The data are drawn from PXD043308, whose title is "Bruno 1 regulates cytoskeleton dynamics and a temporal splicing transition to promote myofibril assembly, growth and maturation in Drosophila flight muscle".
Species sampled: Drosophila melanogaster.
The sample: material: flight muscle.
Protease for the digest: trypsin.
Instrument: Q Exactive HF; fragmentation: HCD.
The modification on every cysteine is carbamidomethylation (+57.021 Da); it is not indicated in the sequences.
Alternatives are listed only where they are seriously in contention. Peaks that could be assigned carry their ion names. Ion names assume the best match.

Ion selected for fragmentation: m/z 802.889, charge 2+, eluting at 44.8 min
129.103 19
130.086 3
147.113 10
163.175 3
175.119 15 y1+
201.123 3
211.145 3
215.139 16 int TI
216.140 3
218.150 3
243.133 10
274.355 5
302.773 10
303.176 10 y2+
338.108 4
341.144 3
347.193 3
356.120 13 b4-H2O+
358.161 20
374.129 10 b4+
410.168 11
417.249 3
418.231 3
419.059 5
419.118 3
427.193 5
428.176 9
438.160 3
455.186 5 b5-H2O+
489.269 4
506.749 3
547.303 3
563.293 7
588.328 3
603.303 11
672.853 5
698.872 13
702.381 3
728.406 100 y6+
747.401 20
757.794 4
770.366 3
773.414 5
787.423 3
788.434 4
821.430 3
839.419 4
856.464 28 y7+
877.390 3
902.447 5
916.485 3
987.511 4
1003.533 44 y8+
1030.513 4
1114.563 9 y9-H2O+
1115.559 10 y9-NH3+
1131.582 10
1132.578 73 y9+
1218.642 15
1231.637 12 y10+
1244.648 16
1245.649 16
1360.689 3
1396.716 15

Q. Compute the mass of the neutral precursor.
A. (m/z − 1.00728) × 2 = 1603.763 Da.

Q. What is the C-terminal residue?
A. Arginine (R).

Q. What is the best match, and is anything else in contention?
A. GDNSVEFQPNTIQR
Chance of being right: 99%

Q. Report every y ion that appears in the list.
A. y1, y2, y6, y7, y8, y9 and y10.